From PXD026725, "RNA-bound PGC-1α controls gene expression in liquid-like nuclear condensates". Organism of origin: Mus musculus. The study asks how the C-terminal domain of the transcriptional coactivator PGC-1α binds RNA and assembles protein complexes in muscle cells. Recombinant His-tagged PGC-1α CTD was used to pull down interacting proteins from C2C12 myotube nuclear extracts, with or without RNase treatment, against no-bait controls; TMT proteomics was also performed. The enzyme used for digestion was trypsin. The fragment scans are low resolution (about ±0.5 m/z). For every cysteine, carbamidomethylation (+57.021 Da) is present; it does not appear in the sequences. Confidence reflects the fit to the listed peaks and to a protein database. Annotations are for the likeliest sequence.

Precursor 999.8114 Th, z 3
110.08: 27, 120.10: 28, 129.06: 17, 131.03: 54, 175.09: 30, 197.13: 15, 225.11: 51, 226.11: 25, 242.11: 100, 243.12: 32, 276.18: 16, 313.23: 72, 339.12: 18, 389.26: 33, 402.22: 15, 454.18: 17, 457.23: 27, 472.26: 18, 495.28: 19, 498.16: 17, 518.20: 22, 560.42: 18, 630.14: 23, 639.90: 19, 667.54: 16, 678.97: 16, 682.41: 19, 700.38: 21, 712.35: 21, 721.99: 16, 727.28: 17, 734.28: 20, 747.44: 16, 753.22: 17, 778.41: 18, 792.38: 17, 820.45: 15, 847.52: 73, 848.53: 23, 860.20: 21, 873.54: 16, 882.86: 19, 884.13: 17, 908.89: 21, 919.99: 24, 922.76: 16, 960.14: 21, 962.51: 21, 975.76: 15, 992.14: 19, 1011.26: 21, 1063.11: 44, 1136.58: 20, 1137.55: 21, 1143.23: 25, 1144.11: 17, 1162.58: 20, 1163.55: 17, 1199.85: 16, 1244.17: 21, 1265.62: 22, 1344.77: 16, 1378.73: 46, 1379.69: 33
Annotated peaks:
imm H 110.08
y(1) 175.09
b(2)-NH3 225.11
b(2) 242.11
b(3) 313.23
y(3) 389.26
b(5)-H2O 495.28
y(4) 518.20
y(6) 734.28
y(7) 847.52
y(7) isotope 848.53
b(8) 873.54
y(16)^2+ 919.99
y(8) 962.51
y(19)^2+ 1063.11
y(10) 1136.58
y(20)^2+ 1143.23
y(21)^2+ 1199.85
y(11) 1265.62
y(12) 1378.73
y(12) isotope 1379.69
Ranked matches:
1. LQAAESLCSAQHSHVIESSDLSEETIR (99%)
Modifications: only the fixed ones
Calculated mass: 2996.4145 Da
Precursor mass error: -0.7 ppm
Matched intensity: 46%
Backbone bonds with an ion: 15 of 26
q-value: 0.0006
Residues the ladder does not order: L1-Q2, A4-S6, S9-Q11, H12-V15, S22-E23, T25-I26